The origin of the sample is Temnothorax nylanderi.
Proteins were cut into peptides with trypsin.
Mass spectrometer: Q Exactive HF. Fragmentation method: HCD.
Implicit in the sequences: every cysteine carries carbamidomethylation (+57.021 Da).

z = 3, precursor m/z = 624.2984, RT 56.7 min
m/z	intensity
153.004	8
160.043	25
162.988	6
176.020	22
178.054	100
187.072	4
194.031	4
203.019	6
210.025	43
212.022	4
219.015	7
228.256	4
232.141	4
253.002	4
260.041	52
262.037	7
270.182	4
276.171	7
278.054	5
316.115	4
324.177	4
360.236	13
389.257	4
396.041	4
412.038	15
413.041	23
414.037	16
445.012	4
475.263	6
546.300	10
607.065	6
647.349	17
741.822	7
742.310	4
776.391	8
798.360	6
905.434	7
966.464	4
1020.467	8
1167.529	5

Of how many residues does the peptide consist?
16 amino acid residues.

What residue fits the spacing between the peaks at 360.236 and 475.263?
Measured gap 115.027 versus residue mass 115.027: a match to aspartate (D).

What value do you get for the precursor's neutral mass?
1869.873 Da, i.e. (m/z − 1.00728) × 3.

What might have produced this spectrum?
FKLGEEFDEETADGRK
Estimated probability: 0.99

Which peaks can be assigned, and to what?
m/z 360.236: y3
m/z 475.263: y4
m/z 546.300: y5
m/z 647.349: y6
m/z 324.177: y6 2+
m/z 776.391: y7
m/z 905.434: y8
m/z 1020.467: y9
m/z 1167.529: y10
m/z 741.822: y13 2+
m/z 798.360: y14 2+
m/z 276.171: b2
m/z 389.257: b3
m/z 966.464: b8
m/z 316.115: internal GEE